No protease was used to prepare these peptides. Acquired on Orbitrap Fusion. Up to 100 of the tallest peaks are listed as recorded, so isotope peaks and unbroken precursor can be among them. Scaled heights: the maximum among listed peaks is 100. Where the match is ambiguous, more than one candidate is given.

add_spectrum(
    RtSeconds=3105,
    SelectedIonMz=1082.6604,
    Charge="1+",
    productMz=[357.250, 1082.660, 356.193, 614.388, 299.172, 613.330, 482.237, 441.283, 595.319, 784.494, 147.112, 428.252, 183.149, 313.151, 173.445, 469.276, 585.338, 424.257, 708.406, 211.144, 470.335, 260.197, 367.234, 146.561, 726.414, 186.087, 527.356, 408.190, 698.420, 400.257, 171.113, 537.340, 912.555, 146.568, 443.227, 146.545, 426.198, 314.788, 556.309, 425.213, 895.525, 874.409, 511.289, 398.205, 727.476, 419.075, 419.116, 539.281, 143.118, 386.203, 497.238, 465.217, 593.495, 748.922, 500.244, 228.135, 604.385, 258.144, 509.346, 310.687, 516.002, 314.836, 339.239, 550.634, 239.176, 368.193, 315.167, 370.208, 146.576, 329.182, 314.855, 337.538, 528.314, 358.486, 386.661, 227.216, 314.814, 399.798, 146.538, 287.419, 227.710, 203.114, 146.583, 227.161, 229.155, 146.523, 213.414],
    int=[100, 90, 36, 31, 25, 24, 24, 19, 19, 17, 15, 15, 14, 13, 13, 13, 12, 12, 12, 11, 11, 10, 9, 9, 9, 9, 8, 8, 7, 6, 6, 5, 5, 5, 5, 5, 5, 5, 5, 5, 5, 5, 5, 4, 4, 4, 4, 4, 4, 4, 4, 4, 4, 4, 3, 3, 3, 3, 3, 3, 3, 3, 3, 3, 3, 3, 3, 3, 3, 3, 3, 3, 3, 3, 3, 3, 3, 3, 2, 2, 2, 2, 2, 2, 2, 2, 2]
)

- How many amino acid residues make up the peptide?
  Residues: 11.

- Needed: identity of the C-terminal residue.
  Lysine, written K.

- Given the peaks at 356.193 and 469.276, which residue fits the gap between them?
  Observed 113.083, residue mass 113.084, matched to leucine or isoleucine (L/I).

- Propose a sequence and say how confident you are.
  AVQGISGLPLK
Chance of being right: 0.99

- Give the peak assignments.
  357.250 y3; 1082.660 p; 356.193 b4; 614.388 y6; 299.172 b3; 613.330 b7; 441.283 a5; 595.319 b7-H2O; 784.494 y8; 147.112 y1; 183.149 LP-CO internal; 469.276 b5; 585.338 a7; 708.406 b8-H2O; 211.144 LP internal; 470.335 y4; 260.197 y2; 726.414 b8; 186.087 QG internal; 527.356 y5; 698.420 a8; 171.113 b2; 912.555 y9; 556.309 b6; 895.525 y9-NH3; 727.476 y7; 539.281 b6-NH3; 143.118 a2; 386.203 QGIS internal; 228.135 VQ internal; 258.144 GIS internal; 339.239 y3-H2O; 315.167 GISG internal; 528.314 a6

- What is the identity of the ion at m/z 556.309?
  Ion b6 is the peak at m/z 556.309: the first 6 residues (AVQGIS), charge 1+.